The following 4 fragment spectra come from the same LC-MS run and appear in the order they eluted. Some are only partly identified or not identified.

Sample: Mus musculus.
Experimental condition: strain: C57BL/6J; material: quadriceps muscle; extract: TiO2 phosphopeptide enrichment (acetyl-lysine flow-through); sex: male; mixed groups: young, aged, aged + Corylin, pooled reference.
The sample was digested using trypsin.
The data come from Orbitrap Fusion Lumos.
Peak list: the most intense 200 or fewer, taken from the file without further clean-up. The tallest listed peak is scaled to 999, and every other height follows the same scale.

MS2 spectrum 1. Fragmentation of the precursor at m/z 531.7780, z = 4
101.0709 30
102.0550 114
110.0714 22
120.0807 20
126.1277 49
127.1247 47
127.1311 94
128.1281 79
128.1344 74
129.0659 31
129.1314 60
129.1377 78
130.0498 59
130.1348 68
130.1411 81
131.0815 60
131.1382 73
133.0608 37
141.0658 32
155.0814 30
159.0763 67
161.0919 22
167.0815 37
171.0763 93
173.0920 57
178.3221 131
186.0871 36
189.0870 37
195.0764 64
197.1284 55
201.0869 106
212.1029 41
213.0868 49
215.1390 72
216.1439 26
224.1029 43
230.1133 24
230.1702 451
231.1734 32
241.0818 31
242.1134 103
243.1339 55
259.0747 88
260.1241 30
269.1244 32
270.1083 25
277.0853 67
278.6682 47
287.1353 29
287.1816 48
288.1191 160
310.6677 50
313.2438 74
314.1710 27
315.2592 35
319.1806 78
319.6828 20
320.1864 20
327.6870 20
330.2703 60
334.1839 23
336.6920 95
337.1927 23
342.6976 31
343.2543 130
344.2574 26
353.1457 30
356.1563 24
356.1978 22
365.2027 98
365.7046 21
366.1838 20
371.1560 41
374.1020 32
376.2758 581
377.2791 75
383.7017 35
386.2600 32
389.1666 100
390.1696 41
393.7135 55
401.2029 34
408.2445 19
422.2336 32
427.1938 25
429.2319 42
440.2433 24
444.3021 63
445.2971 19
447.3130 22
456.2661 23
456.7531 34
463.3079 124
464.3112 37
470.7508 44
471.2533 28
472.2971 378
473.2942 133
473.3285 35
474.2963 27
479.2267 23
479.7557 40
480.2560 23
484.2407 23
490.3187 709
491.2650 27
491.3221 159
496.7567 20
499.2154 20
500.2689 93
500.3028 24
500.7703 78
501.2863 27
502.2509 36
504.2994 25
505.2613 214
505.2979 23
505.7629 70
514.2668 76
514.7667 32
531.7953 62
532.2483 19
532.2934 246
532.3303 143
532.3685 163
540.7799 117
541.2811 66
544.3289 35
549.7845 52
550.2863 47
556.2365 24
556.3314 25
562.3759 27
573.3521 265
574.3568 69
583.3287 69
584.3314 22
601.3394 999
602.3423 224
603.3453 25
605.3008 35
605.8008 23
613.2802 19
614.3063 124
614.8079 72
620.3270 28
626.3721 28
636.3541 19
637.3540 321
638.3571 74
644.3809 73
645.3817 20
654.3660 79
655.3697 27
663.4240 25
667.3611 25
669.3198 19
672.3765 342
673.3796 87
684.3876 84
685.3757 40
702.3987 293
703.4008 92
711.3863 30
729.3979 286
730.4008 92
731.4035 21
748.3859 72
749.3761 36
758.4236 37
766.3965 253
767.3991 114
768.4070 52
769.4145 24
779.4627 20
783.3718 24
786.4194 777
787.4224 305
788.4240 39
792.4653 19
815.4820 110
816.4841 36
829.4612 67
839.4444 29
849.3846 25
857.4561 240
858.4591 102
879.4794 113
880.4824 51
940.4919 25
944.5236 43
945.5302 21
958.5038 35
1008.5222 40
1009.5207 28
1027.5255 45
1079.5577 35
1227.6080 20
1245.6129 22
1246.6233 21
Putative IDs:
1. [+229.1629]-LEEAGGATSAQ[+0.9840]IEM[+15.9949]NK[+229.1629] (confidence 0.95)
2. [+229.1629]-LEEAGGATSAQIEM[+15.9949]NK[+229.1629] as its M+1 isotope (confidence 0.05)
Error: +0.3 ppm
Cleavages seen: 15 of 15
Measured neutral mass: 2123.083 Da
Ion assignments (top candidate):
int. AG-CO	101.0709
imm E	102.0550
reporter	126.1277
reporter	127.1247
reporter	127.1311
reporter	128.1281
reporter	128.1344
int. AG	129.0659
reporter	129.1314
reporter	129.1377
reporter	130.1348
reporter	130.1411
int. SA-CO	131.0815
reporter	131.1382
int. SA-H2O	141.0658
int. AT-H2O	155.0814
int. SA	159.0763
int. TS-CO	161.0919
int. TS-H2O	171.0763
int. AT	173.0920
int. AGG	186.0871
int. TS	189.0870
int. EA	201.0869
int. GAT-H2O	212.1029
int. Q[+0.9840]I-CO	215.1390
int. Q[+0.9840]I-CO iso1	216.1439
int. GAT	230.1133
whole tag	230.1702
whole tag iso1	231.1734
int. ATS-H2O	242.1134
int. Q[+0.9840]I	243.1339
int. EM[+15.9949]-H2O	259.0747
int. ATS	260.1241
int. SAQ[+0.9840]-H2O	270.1083
int. EM[+15.9949]	277.0853
int. GGAT	287.1353
y3-CH4SO^2	287.1816
int. SAQ[+0.9840]	288.1191
y3-NH3^2	310.6677
int. AQ[+0.9840]I	314.1710
a1	315.2592
y3^2	319.1806
y3^2 iso1	319.6828
b1	343.2543
b1 iso1	344.2574
y1	376.2758
y1 iso1	377.2791
y4^2	383.7017
int. TSAQ[+0.9840]	389.1666
int. IEM[+15.9949]	390.1696
int. SAQ[+0.9840]I	401.2029
y5-CH4SO^2	408.2445
y5^2	440.2433
a2	444.3021
b2	472.2971
y2-NH3	473.2942
y2-NH3 iso1	474.2963
y2	490.3187
y2 iso1	491.3221
y3-CH4SO	573.3521
y3-CH4SO iso1	574.3568
b3-H2O	583.3287
b3-H2O iso1	584.3314
b3	601.3394
b3 iso1	602.3423
b3 iso2	603.3453
y3-NH3	620.3270
y3	637.3540
y3 iso1	638.3571
a4	644.3809
a4 iso1	645.3817
b4-H2O	654.3660
b4-H2O iso1	655.3697
b4	672.3765
b4 iso1	673.3796
y4-CH4SO	702.3987
y4-CH4SO iso1	703.4008
b5-H2O	711.3863
b5	729.3979
b5 iso1	730.4008
b5 iso2	731.4035
y4-H2O	748.3859
y4-NH3	749.3761
a6	758.4236
y4	766.3965
y4 iso1	767.3991
y4 iso2	768.4070
y4 iso3	769.4145
b6	786.4194
b6 iso1	787.4224
b6 iso2	788.4240
y5-CH4SO	815.4820
y5-CH4SO iso1	816.4841
a7	829.4612
b7-H2O	839.4444
b7	857.4561
b7 iso1	858.4591
y5	879.4794
y5 iso1	880.4824
b8-H2O	940.4919
y6-CH4SO	944.5236
y6-CH4SO iso1	945.5302
b8	958.5038
y6	1008.5222
y6 iso1	1009.5207
b9-H2O	1027.5255
y7	1079.5577
b11-H2O	1227.6080
b11	1245.6129
b11 iso1	1246.6233

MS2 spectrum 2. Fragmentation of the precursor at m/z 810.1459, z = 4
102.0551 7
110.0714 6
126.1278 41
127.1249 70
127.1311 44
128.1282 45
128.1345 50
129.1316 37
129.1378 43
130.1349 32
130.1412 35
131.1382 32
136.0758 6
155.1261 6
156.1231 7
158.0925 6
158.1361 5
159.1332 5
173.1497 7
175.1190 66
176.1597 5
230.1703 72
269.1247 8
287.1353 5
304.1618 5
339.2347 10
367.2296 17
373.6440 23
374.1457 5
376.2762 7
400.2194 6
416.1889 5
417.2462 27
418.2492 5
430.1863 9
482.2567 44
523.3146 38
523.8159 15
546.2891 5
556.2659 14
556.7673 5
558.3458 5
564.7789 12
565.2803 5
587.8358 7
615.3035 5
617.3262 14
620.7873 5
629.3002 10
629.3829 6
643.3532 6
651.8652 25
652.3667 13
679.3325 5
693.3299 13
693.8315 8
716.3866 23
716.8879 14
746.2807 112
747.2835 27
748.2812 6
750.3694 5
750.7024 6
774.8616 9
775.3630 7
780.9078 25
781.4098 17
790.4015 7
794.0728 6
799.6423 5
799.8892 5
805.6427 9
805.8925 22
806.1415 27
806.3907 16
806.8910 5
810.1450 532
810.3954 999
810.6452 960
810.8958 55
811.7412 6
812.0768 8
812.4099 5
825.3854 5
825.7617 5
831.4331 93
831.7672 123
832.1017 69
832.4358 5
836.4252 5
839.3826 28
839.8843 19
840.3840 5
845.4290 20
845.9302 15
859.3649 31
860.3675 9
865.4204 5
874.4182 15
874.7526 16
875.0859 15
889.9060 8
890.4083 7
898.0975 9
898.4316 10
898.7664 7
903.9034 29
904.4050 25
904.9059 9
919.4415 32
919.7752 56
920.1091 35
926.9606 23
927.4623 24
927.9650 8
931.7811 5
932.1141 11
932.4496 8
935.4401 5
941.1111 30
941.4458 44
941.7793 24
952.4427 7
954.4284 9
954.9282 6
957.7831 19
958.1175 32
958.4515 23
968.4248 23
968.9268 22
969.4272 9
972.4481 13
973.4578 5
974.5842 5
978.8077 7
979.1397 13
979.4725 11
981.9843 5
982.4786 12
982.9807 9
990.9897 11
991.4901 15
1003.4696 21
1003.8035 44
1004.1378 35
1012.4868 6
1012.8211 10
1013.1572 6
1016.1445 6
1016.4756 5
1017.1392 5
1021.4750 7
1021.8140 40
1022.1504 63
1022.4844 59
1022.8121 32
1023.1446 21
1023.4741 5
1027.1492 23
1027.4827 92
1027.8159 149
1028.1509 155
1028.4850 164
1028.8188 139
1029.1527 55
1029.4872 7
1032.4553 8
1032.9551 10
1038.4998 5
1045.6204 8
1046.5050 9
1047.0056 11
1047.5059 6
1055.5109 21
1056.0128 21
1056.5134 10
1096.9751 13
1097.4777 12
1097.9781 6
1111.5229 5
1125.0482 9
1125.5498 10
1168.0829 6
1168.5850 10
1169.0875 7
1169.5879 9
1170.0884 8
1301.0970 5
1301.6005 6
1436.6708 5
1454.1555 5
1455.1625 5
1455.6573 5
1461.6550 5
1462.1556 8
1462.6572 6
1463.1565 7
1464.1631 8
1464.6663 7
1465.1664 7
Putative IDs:
1. [+229.1629]-HDC[+45.9877]DLLREQYEEEQEAK[+229.1629]AELQ[+0.9840]R (confidence 0.99)
Error: +1.9 ppm
Cleavages seen: 20 of 21
Measured neutral mass: 3236.554 Da
Ion assignments:
imm E	102.0551
imm H	110.0714
reporter	126.1278
reporter	127.1249
reporter	127.1311
reporter	128.1282
reporter	128.1345
reporter	129.1316
reporter	129.1378
reporter	130.1349
reporter	130.1412
reporter	131.1382
imm Y	136.0758
y1-NH3	158.0925
y1	175.1190
whole tag	230.1703
y2-NH3	287.1353
y2	304.1618
a1	339.2347
b1	367.2296
b4^2	373.6440
b4^2 iso1	374.1457
y3-NH3	400.2194
y3	417.2462
y3 iso1	418.2492
b5^2	430.1863
b2	482.2567
y7^2	523.3146
y7^2 iso1	523.8159
y4	546.2891
b7-NH3^2	556.2659
b7-NH3^2 iso1	556.7673
int. EAK[+229.1629]	558.3458
b7^2	564.7789
b7^2 iso1	565.2803
y8^2	587.8358
y5	617.3262
b8-NH3^2	620.7873
b8^2	629.3002
int. EAK[+229.1629]A	629.3829
y9-NH3^2	643.3532
y9^2	651.8652
y9^2 iso1	652.3667
b9^2	693.3299
b9^2 iso1	693.8315
y10^2	716.3866
y10^2 iso1	716.8879
b4	746.2807
b4 iso1	747.2835
b4 iso2	748.2812
b10^2	774.8616
b10^2 iso1	775.3630
y11^2	780.9078
y11^2 iso1	781.4098
precursor-H2O^4	805.6427
precursor-NH3^4	805.8925
precursor-NH3^4 iso1	806.1415
precursor-NH3^4 iso2	806.3907
precursor^4	810.1450
precursor^4 iso1	810.3954
precursor^4 iso2	810.6452
precursor^4 iso3	810.8958
y18^3	831.4331
y18^3 iso1	831.7672
y18^3 iso2	832.1017
y18^3 iso3	832.4358
y12-H2O^2	836.4252
b11^2	839.3826
b11^2 iso1	839.8843
b11^2 iso2	840.3840
y12^2	845.4290
y12^2 iso1	845.9302
b5	859.3649
b5 iso1	860.3675
b17^3	874.4182
b17^3 iso1	874.7526
b17^3 iso2	875.0859
b18^3	898.0975
b18^3 iso1	898.4316
b18^3 iso2	898.7664
b12^2	903.9034
b12^2 iso1	904.4050
b12^2 iso2	904.9059
y20^3	919.4415
y20^3 iso1	919.7752
y20^3 iso2	920.1091
y13^2	926.9606
y13^2 iso1	927.4623
y13^2 iso2	927.9650
b19^3	941.1111
b19^3 iso1	941.4458
b19^3 iso2	941.7793
y21^3	957.7831
y21^3 iso1	958.1175
y21^3 iso2	958.4515
b13^2	968.4248
b13^2 iso1	968.9268
b13^2 iso2	969.4272
b6	972.4481
b6 iso1	973.4578
y6	974.5842
b20^3	978.8077
b20^3 iso1	979.1397
b20^3 iso2	979.4725
y14-H2O^2	981.9843
y14-NH3^2	982.4786
y14-NH3^2 iso1	982.9807
y14^2	990.9897
y14^2 iso1	991.4901
b21^3	1021.8140
b21^3 iso1	1022.1504
b21^3 iso2	1022.4844
b21^3 iso3	1022.8121
b14^2	1032.4553
b14^2 iso1	1032.9551
y7	1045.6204
y15-H2O^2	1046.5050
y15-H2O^2 iso1	1047.0056
y15-H2O^2 iso2	1047.5059
y15^2	1055.5109
y15^2 iso1	1056.0128
y15^2 iso2	1056.5134
b15^2	1096.9751
b15^2 iso1	1097.4777
b15^2 iso2	1097.9781
b7-NH3	1111.5229
y16-NH3^2	1125.0482
y16-NH3^2 iso1	1125.5498

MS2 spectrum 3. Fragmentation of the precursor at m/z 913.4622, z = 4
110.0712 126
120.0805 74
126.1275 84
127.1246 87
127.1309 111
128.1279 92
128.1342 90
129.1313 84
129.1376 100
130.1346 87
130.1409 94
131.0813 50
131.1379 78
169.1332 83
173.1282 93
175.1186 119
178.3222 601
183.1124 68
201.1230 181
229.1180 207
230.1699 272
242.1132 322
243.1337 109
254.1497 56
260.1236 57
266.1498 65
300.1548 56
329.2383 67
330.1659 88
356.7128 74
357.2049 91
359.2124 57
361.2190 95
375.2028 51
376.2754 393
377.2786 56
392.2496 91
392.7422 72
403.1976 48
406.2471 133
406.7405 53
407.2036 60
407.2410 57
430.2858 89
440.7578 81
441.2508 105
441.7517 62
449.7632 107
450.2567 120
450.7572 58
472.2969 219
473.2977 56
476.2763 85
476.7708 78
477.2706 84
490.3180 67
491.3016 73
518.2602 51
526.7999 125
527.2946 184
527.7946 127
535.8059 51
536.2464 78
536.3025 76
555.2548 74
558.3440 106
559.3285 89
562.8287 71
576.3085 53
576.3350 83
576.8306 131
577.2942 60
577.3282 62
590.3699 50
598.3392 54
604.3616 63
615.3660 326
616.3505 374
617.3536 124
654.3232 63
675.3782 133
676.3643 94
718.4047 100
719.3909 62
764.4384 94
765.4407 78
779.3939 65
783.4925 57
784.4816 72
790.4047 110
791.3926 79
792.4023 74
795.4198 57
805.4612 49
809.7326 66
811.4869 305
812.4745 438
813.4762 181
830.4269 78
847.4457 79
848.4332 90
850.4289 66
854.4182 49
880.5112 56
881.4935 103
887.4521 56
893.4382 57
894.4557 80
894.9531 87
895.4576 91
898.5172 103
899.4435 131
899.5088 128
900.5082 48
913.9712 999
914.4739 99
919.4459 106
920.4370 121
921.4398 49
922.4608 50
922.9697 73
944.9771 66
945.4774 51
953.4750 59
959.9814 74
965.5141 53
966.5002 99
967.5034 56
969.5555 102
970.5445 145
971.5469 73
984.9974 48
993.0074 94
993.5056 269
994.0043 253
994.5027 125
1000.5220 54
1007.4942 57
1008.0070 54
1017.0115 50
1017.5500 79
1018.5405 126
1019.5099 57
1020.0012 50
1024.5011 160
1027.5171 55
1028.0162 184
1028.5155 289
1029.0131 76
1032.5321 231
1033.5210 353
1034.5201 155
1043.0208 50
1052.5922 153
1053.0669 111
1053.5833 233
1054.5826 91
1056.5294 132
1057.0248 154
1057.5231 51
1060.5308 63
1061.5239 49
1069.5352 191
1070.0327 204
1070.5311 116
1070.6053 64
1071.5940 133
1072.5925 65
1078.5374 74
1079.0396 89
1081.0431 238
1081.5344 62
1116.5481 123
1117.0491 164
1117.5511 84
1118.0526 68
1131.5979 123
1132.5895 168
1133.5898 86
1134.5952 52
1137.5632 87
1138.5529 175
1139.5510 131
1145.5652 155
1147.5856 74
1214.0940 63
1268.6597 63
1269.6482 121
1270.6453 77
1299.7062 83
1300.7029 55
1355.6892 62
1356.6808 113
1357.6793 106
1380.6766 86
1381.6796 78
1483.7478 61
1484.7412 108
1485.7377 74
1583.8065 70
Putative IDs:
1. [+229.1629]-VTQGPVSATVEVT[+79.9663]SPTGFVQSHVLEDVSQ[+0.9840]SVR (confidence 0.75)
2. [+229.1629]-VTQGPVSATVEVT[+79.9663]SPTGFVQ[+0.9840]SHVLEDVSQSVR (confidence 0.10)
Taxon: Mus musculus
Measured neutral mass: 3649.820 Da
Ion assignments (top candidate):
imm H	110.0712
imm F	120.0805
reporter	126.1275
reporter	127.1246
reporter	127.1309
reporter	128.1279
reporter	128.1342
reporter	129.1313
reporter	129.1376
reporter	130.1346
reporter	130.1409
reporter	131.1379
y1	175.1186
whole tag	230.1699
int. SAT-H2O	242.1132
int. GPV	254.1497
int. SAT	260.1236
b1	329.2383
y6-NH3^2	330.1659
y3	361.2190
int. FVQ	375.2028
int. PTGF	403.1976
b2	430.2858
b3	558.3440
y5	577.2942
b4-NH3	598.3392
b4	615.3660
y6	676.3643
a6	783.4925
y7	791.3926
y7 iso1	792.4023
b6	811.4869
b7-H2O	880.5112
b7-NH3	881.4935
y16^2	894.4557
y16^2 iso1	894.9531
y16^2 iso2	895.4576
b7	898.5172
y8	920.4370
y8 iso1	921.4398
y17^2	944.9771
y17^2 iso1	945.4774
b8	969.5555
y18-NH3^2	984.9974
y18^2	993.5056
y18^2 iso1	994.0043
y18^2 iso2	994.5027
y19-H2O^2	1028.0162
y19-NH3^2	1028.5155
y19-NH3^2 iso1	1029.0131
y9	1033.5210
y9 iso1	1034.5201
b9-H2O	1052.5922
b9-NH3	1053.5833
b9-NH3 iso1	1054.5826
b9	1070.6053
y20-H3PO4^2	1078.5374
y20-H3PO4^2 iso1	1079.0396
y10	1132.5895
y10 iso1	1133.5898
y10 iso2	1134.5952
y11	1269.6482
y11 iso1	1270.6453
y12	1356.6808
y12 iso1	1357.6793
y13	1484.7412
y13 iso1	1485.7377
y14	1583.8065

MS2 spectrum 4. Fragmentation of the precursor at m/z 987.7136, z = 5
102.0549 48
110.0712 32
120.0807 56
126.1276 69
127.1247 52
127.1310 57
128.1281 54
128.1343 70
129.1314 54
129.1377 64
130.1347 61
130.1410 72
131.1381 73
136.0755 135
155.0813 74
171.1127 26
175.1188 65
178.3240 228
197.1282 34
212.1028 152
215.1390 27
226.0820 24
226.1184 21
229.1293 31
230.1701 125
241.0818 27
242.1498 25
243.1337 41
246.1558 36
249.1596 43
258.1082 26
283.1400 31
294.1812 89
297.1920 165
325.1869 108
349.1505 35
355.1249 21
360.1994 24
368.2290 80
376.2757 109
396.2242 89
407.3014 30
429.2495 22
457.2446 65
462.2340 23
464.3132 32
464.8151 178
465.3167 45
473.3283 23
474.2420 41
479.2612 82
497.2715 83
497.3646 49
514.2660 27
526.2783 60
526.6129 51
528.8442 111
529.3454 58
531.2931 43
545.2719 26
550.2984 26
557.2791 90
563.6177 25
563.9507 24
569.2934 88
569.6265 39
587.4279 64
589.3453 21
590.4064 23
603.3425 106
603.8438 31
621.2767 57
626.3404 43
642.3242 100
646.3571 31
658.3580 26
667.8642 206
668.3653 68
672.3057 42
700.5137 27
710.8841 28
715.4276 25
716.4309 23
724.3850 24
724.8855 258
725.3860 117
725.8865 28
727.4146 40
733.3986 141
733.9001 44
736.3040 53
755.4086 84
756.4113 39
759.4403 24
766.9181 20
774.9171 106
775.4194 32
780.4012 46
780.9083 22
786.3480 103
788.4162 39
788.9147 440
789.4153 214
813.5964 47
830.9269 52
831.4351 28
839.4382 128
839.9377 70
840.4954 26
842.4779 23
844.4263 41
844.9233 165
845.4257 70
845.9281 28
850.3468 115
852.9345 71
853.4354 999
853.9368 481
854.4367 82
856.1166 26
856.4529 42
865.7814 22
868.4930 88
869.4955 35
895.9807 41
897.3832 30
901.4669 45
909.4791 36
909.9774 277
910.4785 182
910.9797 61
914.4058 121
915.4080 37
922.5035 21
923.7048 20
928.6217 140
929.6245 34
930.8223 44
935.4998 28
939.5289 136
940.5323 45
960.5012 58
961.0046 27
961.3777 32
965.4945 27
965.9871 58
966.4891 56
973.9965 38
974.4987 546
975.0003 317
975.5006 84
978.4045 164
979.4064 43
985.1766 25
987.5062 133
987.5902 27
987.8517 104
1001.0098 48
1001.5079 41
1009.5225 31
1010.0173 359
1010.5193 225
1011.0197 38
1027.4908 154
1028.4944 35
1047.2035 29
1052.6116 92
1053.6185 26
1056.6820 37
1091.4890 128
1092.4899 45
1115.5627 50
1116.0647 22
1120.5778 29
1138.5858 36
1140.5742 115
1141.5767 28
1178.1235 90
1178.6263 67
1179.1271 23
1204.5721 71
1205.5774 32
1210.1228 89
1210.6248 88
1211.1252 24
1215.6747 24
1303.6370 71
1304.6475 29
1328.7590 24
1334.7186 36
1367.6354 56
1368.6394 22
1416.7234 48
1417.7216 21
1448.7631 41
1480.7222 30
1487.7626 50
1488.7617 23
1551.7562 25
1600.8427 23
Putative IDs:
1. [+229.1629]-K[+229.1629]LLDQC[+45.9877]ENQELEAPGGIATPPVYGQLLALYLLQNDM[+15.9949]NNAR as its M+1 isotope (confidence 0.98)
Cleavages seen: 28 of 39
Taxon: Mus musculus
Measured neutral mass: 4933.532 Da (M+1 peak)
Ion assignments:
imm E	102.0549
reporter	126.1276
reporter	127.1247
reporter	127.1310
reporter	128.1281
reporter	128.1343
reporter	129.1314
reporter	129.1377
reporter	130.1347
reporter	130.1410
reporter	131.1381
imm Y	136.0755
int. PG	155.0813
int. GI	171.1127
y1	175.1188
int. PV	197.1282
int. PGG	212.1028
int. EL-CO	215.1390
int. APG	226.1184
y2-NH3	229.1293
whole tag	230.1701
int. QL	242.1498
int. EL	243.1337
y2	246.1558
int. QE	258.1082
int. APGG	283.1400
int. PPV	294.1812
int. PGGI	325.1869
int. YGQ	349.1505
y3	360.1994
int. PGGIA	396.2242
b3^2	407.3014
int. PPVY	457.2446
int. YGQL	462.2340
b4^2	464.8151
b4^2 iso1	465.3167
y4	474.2420
int. PGGIAT	497.2715
int. PPVYG	514.2660
b5^2	528.8442
b5^2 iso1	529.3454
int. PVYGQ	545.2719
y5-CH4SO	557.2791
b1	587.4279
b6^2	603.3425
b6^2 iso1	603.8438
y5	621.2767
int. PPVYGQ	642.3242
int. PVYGQL	658.3580
b7^2	667.8642
b7^2 iso1	668.3653
y6-CH4SO	672.3057
b2	700.5137
b8^2	724.8855
b8^2 iso1	725.3860
b8^2 iso2	725.8865
y6	736.3040
b9-NH3^2	780.4012
b9-NH3^2 iso1	780.9083
y7-CH4SO	786.3480
b9^2	788.9147
b9^2 iso1	789.4153
b3	813.5964
b10-H2O^2	844.4263
b10-NH3^2	844.9233
b10-NH3^2 iso1	845.4257
b10-NH3^2 iso2	845.9281
y7	850.3468
b10^2	853.4354
b10^2 iso1	853.9368
b10^2 iso2	854.4367
b11-NH3^2	901.4669
b11^2	909.9774
b11^2 iso1	910.4785
b11^2 iso2	910.9797
y8-CH4SO	914.4058
y8-CH4SO iso1	915.4080
b4	928.6217
b4 iso1	929.6245
y8-NH3	961.3777
b12-H2O^2	965.4945
b12-NH3^2	965.9871
b12-NH3^2 iso1	966.4891
b12^2	974.4987
b12^2 iso1	975.0003
b12^2 iso2	975.5006
y8	978.4045
y8 iso1	979.4064
precursor^5	987.5062
b13-H2O^2	1001.0098
b13-H2O^2 iso1	1001.5079
b13^2	1010.0173
b13^2 iso1	1010.5193
b13^2 iso2	1011.0197
y9-CH4SO	1027.4908
y9-CH4SO iso1	1028.4944
b5	1056.6820
y9	1091.4890
y9 iso1	1092.4899
b16^2	1115.5627
b16^2 iso1	1116.0647
y10-CH4SO	1140.5742
y10-CH4SO iso1	1141.5767
y21-CH4SO^2	1178.1235
y21-CH4SO^2 iso1	1178.6263
y21-CH4SO^2 iso2	1179.1271
y10	1204.5721
y10 iso1	1205.5774
y21^2	1210.1228
y21^2 iso1	1210.6248
y21^2 iso2	1211.1252
y11-CH4SO	1303.6370
y11-CH4SO iso1	1304.6475
b7	1334.7186
y11	1367.6354
y11 iso1	1368.6394
y12-CH4SO	1416.7234
y12-CH4SO iso1	1417.7216
b8	1448.7631
y12	1480.7222
y13-CH4SO	1487.7626
y13-CH4SO iso1	1488.7617
y13	1551.7562
y14-CH4SO	1600.8427